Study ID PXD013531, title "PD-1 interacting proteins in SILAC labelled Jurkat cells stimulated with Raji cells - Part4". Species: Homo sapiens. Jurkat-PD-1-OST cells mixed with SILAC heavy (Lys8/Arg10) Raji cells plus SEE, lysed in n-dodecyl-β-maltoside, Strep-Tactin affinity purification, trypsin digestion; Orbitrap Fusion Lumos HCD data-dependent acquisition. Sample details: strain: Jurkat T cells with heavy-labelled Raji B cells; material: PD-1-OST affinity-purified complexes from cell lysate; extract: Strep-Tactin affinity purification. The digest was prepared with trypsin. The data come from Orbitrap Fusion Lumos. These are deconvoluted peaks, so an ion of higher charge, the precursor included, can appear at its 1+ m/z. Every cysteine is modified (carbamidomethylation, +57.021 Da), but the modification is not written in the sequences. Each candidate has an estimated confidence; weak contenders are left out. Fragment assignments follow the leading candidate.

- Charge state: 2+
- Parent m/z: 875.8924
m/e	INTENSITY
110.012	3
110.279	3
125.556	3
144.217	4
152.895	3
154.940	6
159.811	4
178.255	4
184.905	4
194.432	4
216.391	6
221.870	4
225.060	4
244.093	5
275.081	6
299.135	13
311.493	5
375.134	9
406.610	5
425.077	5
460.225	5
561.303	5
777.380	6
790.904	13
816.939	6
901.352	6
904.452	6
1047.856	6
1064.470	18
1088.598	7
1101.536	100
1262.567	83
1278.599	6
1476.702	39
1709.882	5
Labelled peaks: b2+ 275.081; y4+ 561.303; y8+ 1064.470; y10+ 1278.599; y12+ 1476.702
Match: NCPTTICDLDTQFR(+10) (confidence 0.85) or something else (confidence 0.15)
Mods: a heavy SILAC label on R14 | Formula: C65[13C]6H113N17[15N]4O26S2 | Precursor error: +0.7 ppm | Matched intensity: 18% | Backbone bonds with an ion: 4 of 13 | Protein match: Sortilin-related receptor (SORL1, Q92673) | Position in protein: 1111-1124 | Organism: Homo sapiens | Observed mass: 1749.770 Da